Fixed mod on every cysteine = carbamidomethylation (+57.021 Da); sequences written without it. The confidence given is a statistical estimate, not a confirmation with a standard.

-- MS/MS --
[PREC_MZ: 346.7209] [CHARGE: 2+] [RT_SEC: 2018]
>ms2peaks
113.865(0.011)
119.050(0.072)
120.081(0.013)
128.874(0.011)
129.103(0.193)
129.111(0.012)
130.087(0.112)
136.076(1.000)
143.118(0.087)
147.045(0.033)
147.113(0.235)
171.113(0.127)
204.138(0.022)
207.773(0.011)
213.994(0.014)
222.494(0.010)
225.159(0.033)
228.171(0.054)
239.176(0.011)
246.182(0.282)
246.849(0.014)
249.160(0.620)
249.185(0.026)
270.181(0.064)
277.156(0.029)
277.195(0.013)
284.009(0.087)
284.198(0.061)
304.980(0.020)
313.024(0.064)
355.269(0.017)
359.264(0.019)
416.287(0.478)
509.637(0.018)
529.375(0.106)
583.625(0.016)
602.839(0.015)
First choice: YIGIVK
Probability: 0.99
PTMs: none; Formula: C34H57N7O8; Mass error: +0.6 ppm; Share of listed intensity explained: 86%; Backbone bonds with an ion: 5 of 5; Protein's organism: Homo sapiens; Residues the ladder does not order: none
Marked peaks: 129.103 [y1-H2O]; 130.087 [y1-NH3]; 136.076 [immonium Y]; 143.118 [internal IG-CO]; 147.113 [y1]; 171.113 [internal IG]; 228.171 [y2-H2O]; 246.182 [y2]; 249.160 [a2]; 270.181 [internal GIV]; 277.156 [b2]; 284.198 [internal IGI]; 359.264 [y3]; 416.287 [y4]; 529.375 [y5]

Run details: The sample is from Homo sapiens. Protease used: trypsin. Fragmentation: HCD.